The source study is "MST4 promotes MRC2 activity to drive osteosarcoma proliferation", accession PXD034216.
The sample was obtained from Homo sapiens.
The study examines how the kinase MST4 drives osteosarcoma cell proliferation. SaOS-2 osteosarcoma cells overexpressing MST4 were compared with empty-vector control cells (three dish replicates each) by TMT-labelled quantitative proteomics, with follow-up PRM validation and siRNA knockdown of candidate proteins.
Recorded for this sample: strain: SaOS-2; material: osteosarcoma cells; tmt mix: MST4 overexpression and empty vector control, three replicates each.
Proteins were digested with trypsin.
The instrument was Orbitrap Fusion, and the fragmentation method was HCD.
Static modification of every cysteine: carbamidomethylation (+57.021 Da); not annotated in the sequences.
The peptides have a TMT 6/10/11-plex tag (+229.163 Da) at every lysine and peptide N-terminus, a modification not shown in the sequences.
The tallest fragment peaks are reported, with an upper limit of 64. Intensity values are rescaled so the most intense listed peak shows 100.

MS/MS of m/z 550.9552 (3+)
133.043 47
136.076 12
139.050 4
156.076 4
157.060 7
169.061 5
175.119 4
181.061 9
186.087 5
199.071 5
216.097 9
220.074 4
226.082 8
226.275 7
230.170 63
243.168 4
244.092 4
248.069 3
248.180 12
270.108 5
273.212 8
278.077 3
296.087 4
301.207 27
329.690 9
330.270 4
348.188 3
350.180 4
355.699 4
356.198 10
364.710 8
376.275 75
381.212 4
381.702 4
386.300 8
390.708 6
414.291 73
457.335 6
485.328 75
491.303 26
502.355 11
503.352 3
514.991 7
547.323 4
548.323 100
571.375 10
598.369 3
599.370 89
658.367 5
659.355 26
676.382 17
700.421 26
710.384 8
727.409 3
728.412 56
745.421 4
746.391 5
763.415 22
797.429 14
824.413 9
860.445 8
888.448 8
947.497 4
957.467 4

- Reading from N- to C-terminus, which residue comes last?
  Lysine (K).

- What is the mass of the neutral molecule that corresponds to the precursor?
  The value is 1649.844 Da, the product of (m/z − 1.00728) and 3.

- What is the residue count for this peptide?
  Its length is 11 residues.

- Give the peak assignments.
  376.28 (y1), 491.30 (y2), 548.32 (y3), 676.38 (y4), 763.42 (y5), 301.21 (b1), 414.29 (b2), 485.33 (b3), 599.37 (b4), 728.41 (b5), 888.45 (b6), 658.37 (y4-H2O), 659.36 (y4-NH3), 329.69 (y4-H2O^2), 746.39 (y5-NH3), 957.47 (b7-H2O), 273.21 (a1), 386.30 (a2), 457.34 (a3), 571.38 (a4), 700.42 (a5), 860.45 (a6), 186.09 (internal-AN), 216.10 (internal-SQ), 220.07 (internal-CS-CO), 226.08 (internal-NE-H2O), 244.09 (internal-NE), 248.07 (internal-CS), 133.04 (imm. C(cam)), 230.17 (whole tag)

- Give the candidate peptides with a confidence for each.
  #1 ALANECSQGDK - very high, 99%